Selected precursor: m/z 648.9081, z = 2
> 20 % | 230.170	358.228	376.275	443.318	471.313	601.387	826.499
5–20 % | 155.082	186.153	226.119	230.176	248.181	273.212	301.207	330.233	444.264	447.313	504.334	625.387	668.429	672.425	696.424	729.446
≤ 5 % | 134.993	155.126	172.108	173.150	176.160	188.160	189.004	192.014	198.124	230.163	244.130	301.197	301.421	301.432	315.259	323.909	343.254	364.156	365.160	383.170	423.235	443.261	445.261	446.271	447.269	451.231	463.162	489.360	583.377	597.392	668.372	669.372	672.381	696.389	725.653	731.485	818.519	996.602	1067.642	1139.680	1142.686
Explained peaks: y1 +K[TMT6plex] = 376.28, y2 +A = 447.31, y3 +G = 504.33, y4 +P = 601.39, y5 +A = 672.43, y6 +G = 729.45, y7 +P = 826.50, y9 +GI = 996.60, b1 +[TMT6plex]-A = 301.21, b2 +G = 358.23, b3 +I = 471.31, b5 +PG = 625.39, b6 +A = 696.42, y4-H2O = 583.38, a1 = 273.21, a2 = 330.23, a3 = 443.32, a5 = 597.39, a6 = 668.43, internal PG = 155.08, internal PGA = 226.12, internal PGAPGA = 451.23, cleaved tag = 230.17
Interpretation: [TMT6plex]-AGIPGAPGAK[TMT6plex]
Match confidence: 90%
Other contenders: [TMT6plex]-AGLPGAPGAK[TMT6plex] (10%)
Modifications: a TMT 6/10/11-plex tag on the N-terminus and a TMT 6/10/11-plex tag on K10; Share of listed intensity explained: 82%; Bond coverage: 9 of 9; Observed mass: 1295.802 Da

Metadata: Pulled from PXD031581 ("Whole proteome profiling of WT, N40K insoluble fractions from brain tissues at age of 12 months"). The sample is from Mus musculus. Sample details: run type: fraction series; material: hippocampus; time: 12 months of age; extract: RIPA-insoluble fraction (8 M urea, 2% SDS); tmt mix: wild type and N40K transgenic; fraction: 15. Peptides were produced with trypsin as the protease. Recorded with HCD fragmentation (instrument: Q Exactive HF).